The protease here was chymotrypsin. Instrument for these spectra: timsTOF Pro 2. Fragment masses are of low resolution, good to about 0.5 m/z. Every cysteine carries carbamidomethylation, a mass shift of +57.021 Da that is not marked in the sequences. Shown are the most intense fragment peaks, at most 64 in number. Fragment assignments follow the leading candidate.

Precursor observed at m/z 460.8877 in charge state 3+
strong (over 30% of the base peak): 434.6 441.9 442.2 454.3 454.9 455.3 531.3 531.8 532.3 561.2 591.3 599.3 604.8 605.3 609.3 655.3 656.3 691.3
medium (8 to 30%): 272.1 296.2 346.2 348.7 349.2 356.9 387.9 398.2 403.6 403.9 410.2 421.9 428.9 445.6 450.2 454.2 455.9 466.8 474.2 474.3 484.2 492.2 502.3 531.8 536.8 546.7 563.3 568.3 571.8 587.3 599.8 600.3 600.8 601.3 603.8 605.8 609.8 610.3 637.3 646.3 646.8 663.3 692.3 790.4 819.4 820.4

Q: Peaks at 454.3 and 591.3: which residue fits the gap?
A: Taking the difference yields 137.0, in agreement with histidine (H), residue mass 137.1.

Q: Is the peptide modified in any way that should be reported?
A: No.

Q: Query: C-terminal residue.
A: Tyrosine [Y].

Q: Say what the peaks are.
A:
  454.3 y4
  591.3 y5 +H
  819.4 y7 +EV
  410.2 y7^2+
  474.3 y8^2+ +K
  531.3 y9^2+ +N
  604.8 y10^2+ +F
  441.9 y11^3+ +D
  691.3 b6
  790.4 b7 +V
  571.8 b10^2+ +HKS
  454.9 parent-18^3+
  692.3 b6 iso1

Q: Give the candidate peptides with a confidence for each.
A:
1) GDFNKEVHKSGY: almost certain

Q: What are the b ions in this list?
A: b6, b7 and b10.

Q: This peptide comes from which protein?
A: Moesin (MSN, P26038), residues 135 to 146.

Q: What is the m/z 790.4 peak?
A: That peak, m/z 790.4, is b7: the first 7 residues (GDFNKEV), charge 1+.